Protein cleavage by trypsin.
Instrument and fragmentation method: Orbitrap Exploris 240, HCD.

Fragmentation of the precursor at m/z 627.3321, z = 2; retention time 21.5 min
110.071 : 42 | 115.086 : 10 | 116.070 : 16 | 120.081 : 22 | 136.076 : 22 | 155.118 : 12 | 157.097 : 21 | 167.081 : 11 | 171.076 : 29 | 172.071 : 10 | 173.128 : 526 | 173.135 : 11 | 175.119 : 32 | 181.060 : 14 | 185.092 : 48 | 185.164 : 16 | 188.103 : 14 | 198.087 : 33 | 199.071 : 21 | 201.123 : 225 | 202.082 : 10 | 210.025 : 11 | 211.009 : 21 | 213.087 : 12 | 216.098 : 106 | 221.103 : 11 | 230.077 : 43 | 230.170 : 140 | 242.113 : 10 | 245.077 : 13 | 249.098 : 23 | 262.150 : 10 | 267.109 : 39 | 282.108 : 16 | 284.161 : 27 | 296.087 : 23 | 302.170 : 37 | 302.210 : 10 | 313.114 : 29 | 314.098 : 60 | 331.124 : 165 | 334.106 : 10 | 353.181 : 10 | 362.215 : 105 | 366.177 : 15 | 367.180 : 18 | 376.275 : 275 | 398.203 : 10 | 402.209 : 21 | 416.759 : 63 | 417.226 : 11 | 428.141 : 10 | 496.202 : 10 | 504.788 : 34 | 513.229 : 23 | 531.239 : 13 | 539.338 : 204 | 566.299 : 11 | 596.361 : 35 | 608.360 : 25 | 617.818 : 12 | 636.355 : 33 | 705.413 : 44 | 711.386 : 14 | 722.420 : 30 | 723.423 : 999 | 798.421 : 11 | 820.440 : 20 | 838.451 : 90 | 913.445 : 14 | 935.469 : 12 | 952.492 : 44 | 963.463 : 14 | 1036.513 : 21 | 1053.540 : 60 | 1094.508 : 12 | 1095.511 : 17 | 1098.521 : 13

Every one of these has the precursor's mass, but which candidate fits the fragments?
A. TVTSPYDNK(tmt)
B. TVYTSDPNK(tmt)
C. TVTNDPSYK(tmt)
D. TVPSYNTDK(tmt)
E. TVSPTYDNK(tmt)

Selected: C, TVTNDPSYK(tmt). Count of matched b and y ions: 5 for A, 3 for B, 10 for C, 3 for D and 3 for E.

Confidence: high
Peak identities:
- Y immonium, 136.076
- int PS-CO, 157.097
- int PS-H2O, 167.081
- a2, 173.128
- int PS, 185.092
- int TN-CO, 188.103
- int TN-H2O, 198.087
- b2, 201.123
- int ND-CO, 202.082
- int DP, 213.087
- int TN, 216.098
- int ND, 230.077
- whole tag, 230.170
- b3-H2O, 284.161
- b3, 302.170
- int TND-H2O, 313.114
- int TND, 331.124
- y4 2+, 362.215
- y1, 376.275
- b4-H2O, 398.203
- b5-H2O, 513.229
- b5, 531.239
- y2, 539.338
- y3-H2O, 608.360
- y4-H2O, 705.413
- y4, 723.423
- y5-H2O, 820.440
- y5, 838.451
- y6-NH3, 935.469
- y6, 952.492
- y7-NH3, 1036.513
- y7, 1053.540